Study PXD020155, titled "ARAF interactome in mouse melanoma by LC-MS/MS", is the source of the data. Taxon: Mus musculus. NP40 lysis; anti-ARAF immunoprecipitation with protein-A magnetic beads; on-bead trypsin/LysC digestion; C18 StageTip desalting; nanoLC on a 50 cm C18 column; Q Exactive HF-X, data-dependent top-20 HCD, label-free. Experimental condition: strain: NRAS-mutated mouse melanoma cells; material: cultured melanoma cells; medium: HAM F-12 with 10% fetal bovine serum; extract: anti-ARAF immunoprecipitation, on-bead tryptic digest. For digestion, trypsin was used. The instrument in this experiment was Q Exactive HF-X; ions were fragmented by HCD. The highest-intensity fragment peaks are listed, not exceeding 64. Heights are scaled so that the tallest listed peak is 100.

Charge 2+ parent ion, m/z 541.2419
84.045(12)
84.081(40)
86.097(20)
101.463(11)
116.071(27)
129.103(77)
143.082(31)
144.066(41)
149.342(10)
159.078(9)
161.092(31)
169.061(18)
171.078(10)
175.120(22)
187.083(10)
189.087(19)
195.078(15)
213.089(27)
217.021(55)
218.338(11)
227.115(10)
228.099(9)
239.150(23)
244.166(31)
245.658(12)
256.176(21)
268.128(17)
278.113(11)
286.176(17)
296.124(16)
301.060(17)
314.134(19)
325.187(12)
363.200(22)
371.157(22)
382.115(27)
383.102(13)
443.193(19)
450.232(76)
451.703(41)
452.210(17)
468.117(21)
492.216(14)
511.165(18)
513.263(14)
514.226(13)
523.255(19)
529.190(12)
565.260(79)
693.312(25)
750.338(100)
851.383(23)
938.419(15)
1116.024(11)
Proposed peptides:
* (+42.01)-TSTGQDSSTR, probability 0.99
Modifications: acetylation on the N-terminus; Formula: C40H68N14O21; Precursor error: +0.8 ppm; Share of listed intensity explained: 39%; Backbone bonds with an ion: 8 of 9; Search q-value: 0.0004; Source protein: Protein deacetylase HDAC6 (Hdac6, Q9Z2V5); Position in protein: 2-11; Organism: Mus musculus; Measured neutral mass: 1080.469 Da; Residues whose order the peaks leave open: S8-T9
Identified fragments: y7 = 750.34; y5 = 565.26; y4 = 450.23; b1 = 144.07; a1 = 116.07; b2-H2O = 213.09; y6 = 693.31; y8 = 851.38; y1 = 175.12; b4-H2O = 371.16; y3 = 363.20; b3-H2O = 314.13; y9 = 938.42; imm Q-NH3 = 84.05